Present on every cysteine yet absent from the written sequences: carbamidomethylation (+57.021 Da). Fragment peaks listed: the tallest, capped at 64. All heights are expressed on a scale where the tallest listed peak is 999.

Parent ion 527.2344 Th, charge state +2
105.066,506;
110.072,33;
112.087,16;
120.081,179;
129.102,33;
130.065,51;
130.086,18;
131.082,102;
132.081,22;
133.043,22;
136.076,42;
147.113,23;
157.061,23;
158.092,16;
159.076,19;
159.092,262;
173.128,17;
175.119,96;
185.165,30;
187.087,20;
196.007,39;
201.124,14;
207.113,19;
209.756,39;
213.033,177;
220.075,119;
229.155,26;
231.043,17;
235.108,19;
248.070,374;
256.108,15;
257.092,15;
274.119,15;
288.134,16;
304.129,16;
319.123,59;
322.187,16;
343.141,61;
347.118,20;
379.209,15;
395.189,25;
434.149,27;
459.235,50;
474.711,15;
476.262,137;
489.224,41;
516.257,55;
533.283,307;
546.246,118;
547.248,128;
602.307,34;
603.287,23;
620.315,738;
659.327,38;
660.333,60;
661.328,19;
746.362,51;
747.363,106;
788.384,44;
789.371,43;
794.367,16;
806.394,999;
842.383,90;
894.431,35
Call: SCWSGPGFR - high
Chemical formula: C46H64N14O13S; Theoretical neutral mass: 1052.4498 Da; Precursor mass error: +4.2 ppm; Intensity explained: 64%; Residues whose order the peaks leave open: S1-C2
Ions assigned:
105.066,506 (?);
110.072,33 (?);
112.087,16 (R-NH3 immonium);
120.081,179 (F immonium);
129.102,33 (?);
130.065,51 (?);
130.086,18 (?);
131.082,102 (?);
132.081,22 (?);
133.043,22 (C(cam) immonium);
136.076,42 (?);
147.113,23 (?);
157.061,23 (?);
158.092,16 (y1-NH3);
159.076,19 (?);
159.092,262 (W immonium);
173.128,17 (?);
175.119,96 (y1);
185.165,30 (?);
187.087,20 (?);
196.007,39 (?);
201.124,14 (?);
207.113,19 (?);
209.756,39 (?);
213.033,177 (?);
220.075,119 (a2);
229.155,26 (?);
231.043,17 (?);
235.108,19 (?);
248.070,374 (b2);
256.108,15 (internal WS-H2O);
257.092,15 (?);
274.119,15 (internal WS);
288.134,16 (?);
304.129,16 (?);
319.123,59 (internal CW-CO);
322.187,16 (y2);
343.141,61 (?);
347.118,20 (internal CW);
379.209,15 (y3);
395.189,25 (y7-NH3²⁺);
434.149,27 (b3);
459.235,50 (y4-NH3);
474.711,15 (y8-H2O²⁺);
476.262,137 (y4);
489.224,41 (?);
516.257,55 (y5-NH3);
533.283,307 (y5);
546.246,118 (?);
547.248,128 (?);
602.307,34 (y6-H2O);
603.287,23 (y6-NH3);
620.315,738 (y6);
659.327,38 (?);
660.333,60 (?);
661.328,19 (?);
746.362,51 (?);
747.363,106 (?);
788.384,44 (y7-H2O);
789.371,43 (y7-NH3);
794.367,16 (?);
806.394,999 (y7);
842.383,90 (?);
894.431,35 (?)

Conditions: Organism of origin: Homo sapiens. Experimental condition: material: stimulated saliva; extract: LysC and trypsin digest; method: nano-LC C18 reversed phase, Q Exactive HF, top12 DDA HCD. Fragmentation was carried out by HCD.